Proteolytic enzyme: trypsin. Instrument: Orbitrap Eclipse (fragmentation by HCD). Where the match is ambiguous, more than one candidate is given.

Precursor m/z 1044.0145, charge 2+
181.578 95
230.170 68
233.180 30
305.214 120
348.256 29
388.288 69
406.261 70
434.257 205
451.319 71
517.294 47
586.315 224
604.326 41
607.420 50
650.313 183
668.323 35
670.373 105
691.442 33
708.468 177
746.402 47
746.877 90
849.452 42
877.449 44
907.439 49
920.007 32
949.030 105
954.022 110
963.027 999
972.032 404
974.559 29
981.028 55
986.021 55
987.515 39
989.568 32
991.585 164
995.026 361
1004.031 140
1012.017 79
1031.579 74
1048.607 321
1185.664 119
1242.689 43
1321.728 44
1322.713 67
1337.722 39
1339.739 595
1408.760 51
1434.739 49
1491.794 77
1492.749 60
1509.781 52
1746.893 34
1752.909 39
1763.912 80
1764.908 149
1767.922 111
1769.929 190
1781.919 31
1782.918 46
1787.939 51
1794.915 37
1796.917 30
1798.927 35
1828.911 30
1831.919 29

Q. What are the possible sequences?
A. (+304.21)-EM(+15.99)S(+79.97)PGHGPGETRK(+304.21) [almost certain]

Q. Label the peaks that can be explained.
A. 305.214 = intact tag, 406.261 = a1, 434.257 = b1, 451.319 = y1, 517.294 = b2-CH4SO, 607.420 = y2, 650.313 = b3-H3PO4, 670.373 = y10++, 691.442 = y3-NH3, 708.468 = y3, 974.559 = y6-NH3, 991.585 = y6, 995.026 = precursor-H3PO4++, 1012.017 = precursor-CH4SO++, 1031.579 = y7-NH3, 1048.607 = y7, 1185.664 = y8, 1242.689 = y9, 1321.728 = y10-H2O, 1322.713 = y10-NH3, 1339.739 = y10, 1408.760 = y11-H3PO4

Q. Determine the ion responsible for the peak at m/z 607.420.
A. m/z 607.420 is y2: the last 2 residues (RK), charge 1+.

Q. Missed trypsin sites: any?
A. 1, namely after R12.

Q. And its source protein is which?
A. Band 4.1-like protein 2 (Epb41l2, O70318), residues 696 to 708.